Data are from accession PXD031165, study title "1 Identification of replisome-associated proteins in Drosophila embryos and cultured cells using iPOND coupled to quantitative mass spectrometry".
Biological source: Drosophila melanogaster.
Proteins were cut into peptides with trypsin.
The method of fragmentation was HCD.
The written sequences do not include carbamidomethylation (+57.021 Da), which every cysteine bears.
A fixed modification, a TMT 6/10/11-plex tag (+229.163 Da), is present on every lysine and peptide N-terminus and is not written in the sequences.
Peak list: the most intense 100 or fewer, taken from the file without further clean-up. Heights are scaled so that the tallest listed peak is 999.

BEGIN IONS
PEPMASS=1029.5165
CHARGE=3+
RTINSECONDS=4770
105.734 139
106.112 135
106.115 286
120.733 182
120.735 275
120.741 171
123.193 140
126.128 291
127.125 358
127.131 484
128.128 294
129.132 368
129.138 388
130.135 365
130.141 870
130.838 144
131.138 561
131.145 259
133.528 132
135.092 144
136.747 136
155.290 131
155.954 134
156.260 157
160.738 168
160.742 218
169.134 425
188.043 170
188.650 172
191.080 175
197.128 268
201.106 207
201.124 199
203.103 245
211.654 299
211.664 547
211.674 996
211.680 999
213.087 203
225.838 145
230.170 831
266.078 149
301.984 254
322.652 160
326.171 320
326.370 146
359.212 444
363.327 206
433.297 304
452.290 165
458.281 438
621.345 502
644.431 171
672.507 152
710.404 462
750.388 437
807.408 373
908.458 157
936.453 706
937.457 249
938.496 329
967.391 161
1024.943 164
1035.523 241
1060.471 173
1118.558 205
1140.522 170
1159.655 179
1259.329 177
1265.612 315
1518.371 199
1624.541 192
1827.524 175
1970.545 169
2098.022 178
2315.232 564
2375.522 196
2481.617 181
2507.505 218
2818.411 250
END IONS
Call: EVYEGEVTELTPVETENPMGGYGK (probable, 90%)
Modified residues: only the fixed ones; Intensity explained: 46%; Bond coverage: 11 of 23; Protein's organism: Drosophila melanogaster; Neutral mass: 3085.528 Da; Residues the ladder does not order: T8-E9, L10-N17, P18-M19, G20-Y22, G23-K24
Fragment matches:
130.141 reporter ion
230.170 cleaved tag
936.453 b6
131.138 reporter ion
621.345 b3
127.131 reporter ion
710.404 y5
359.212 b1
458.281 b2
750.388 b4
129.138 reporter ion
807.408 b5
129.132 reporter ion
130.135 reporter ion
127.125 reporter ion
938.496 y7
326.171 internal PVE
1265.612 b9
433.297 y2
128.128 reporter ion
126.128 reporter ion
131.145 reporter ion
937.457 b6 13C
1035.523 b7
1118.558 b8-18
908.458 a6